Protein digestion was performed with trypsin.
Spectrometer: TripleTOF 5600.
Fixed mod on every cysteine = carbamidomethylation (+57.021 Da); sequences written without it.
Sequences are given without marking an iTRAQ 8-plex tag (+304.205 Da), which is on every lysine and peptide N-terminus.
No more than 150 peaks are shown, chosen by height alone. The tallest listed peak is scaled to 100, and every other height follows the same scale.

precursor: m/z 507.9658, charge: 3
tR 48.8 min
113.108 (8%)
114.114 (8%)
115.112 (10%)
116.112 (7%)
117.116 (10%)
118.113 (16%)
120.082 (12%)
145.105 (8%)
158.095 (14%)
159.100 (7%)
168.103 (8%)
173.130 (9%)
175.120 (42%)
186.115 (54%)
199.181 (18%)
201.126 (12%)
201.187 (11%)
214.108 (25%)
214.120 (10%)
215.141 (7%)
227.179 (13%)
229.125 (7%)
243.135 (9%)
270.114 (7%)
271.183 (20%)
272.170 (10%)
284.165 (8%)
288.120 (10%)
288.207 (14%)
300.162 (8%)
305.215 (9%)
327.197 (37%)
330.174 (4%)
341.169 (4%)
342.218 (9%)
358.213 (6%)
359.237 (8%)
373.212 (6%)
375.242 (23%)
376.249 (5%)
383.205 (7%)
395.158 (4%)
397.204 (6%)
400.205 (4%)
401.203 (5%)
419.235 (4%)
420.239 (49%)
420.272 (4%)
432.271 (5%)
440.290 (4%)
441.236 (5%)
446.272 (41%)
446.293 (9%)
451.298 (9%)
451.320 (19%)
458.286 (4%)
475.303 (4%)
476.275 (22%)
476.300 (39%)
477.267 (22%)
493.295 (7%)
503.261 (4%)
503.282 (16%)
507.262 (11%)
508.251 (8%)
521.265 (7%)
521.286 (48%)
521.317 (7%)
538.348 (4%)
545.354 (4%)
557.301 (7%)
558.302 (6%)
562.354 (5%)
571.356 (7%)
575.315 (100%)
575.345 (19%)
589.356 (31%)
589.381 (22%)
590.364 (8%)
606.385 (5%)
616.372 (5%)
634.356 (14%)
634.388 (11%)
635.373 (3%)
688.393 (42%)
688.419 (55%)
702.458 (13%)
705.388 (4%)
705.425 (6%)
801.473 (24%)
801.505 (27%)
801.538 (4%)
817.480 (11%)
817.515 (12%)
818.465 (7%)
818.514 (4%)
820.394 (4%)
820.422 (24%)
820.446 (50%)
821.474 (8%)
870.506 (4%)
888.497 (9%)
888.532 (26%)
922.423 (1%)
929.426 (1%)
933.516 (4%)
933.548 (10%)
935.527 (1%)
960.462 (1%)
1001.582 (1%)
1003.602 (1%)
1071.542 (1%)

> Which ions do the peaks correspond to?
113.108 -> tag reporter, 114.114 -> tag reporter, 115.112 -> tag reporter, 116.112 -> tag reporter, 117.116 -> tag reporter, 118.113 -> tag reporter, 158.095 -> y1-NH3, 175.120 -> y1, 288.207 -> y2, 305.215 -> intact tag, 358.213 -> y3-NH3, 375.242 -> y3, 376.249 -> y3+i, 401.203 -> int(TIAD), 420.239 -> b1, 476.275 -> y4, 493.295 -> a2, 503.282 -> b2-H2O, 521.286 -> b2, 571.356 -> y5-H2O, 589.356 -> y5, 590.364 -> y5+i, 606.385 -> a3, 616.372 -> b3-H2O, 702.458 -> y6, 817.480 -> y7, 820.446 -> b5, 870.506 -> y8-H2O, 888.532 -> y8, 933.516 -> b6, 1001.582 -> y9

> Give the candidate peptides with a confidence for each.
1) DTIADIITSIR (0.99)